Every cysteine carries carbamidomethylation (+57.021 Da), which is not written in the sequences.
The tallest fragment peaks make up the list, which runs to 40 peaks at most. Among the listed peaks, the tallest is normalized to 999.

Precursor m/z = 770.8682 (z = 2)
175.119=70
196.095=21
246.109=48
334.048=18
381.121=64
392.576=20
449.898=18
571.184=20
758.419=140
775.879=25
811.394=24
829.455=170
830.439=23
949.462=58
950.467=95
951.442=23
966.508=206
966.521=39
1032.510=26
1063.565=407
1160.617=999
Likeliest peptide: YGCPPHAGGGIGLER
Match probability: 90%
Alternatives: none
Modifications: only the fixed ones | Elemental formula: C66H101N21O20S | Error: -2.2 ppm | Intensity explained: 82% | Cleavages seen: 6 of 14 | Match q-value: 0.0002 | Measured neutral mass: 1539.722 Da | Order taken from the database: Y1-C3, G8-E14
Interpreted peaks: 175.119: y1; 381.121: b3; 758.419: y8; 829.455: y9; 966.508: y10; 1063.565: y11; 1160.617: y12

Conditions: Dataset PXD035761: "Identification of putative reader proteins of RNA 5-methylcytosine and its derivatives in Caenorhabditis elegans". Taxon: Caenorhabditis elegans. Sample conditions: material: whole worm lysate, RNA bait pulldown; time: gravid adult; medium: NGM plates with E. coli HB101. The digesting enzyme was trypsin. Instrument of acquisition: Q Exactive. The software merged each recognised isotope cluster into one peak at charge 1.